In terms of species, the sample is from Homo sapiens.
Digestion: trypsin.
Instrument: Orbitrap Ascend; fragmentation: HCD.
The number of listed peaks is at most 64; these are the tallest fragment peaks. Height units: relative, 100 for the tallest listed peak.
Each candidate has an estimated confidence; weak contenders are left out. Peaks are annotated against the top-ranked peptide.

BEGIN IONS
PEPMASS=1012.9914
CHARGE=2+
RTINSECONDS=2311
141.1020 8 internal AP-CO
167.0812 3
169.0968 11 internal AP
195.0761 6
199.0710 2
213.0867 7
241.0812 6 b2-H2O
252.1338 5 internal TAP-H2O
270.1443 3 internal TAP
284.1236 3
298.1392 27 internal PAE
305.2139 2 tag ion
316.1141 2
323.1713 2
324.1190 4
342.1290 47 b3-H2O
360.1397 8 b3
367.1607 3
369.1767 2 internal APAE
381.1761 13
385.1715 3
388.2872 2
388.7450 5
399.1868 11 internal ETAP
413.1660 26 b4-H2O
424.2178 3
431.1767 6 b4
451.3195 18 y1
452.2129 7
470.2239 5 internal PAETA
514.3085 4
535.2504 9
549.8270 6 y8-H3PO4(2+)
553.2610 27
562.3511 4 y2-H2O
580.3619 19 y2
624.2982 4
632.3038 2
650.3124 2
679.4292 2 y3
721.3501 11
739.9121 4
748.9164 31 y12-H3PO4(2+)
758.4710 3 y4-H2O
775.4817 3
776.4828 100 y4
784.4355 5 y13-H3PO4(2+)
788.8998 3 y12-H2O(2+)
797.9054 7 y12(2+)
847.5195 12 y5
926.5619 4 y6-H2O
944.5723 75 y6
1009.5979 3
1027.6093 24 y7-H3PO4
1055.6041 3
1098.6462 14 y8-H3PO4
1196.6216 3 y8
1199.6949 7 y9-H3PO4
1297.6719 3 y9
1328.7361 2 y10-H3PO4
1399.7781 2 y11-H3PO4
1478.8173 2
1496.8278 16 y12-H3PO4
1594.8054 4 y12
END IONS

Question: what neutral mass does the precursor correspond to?
The m/z less the proton mass (1.00728), all multiplied by 2, is 2023.968 Da.

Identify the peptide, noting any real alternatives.
- [Acetyl]-SETAPAETAT[Phospho]PAPVEK[TMTpro] (99%)

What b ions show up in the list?
b3 and b4.

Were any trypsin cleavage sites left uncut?
No missed sites.

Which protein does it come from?
Histone H1.5 (H1-5, P16401), residues 2 to 17.

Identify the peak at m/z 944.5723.
m/z: 944.5723 | Ion: y6 | Description: the last 6 residues (PAPVEK), charge 1+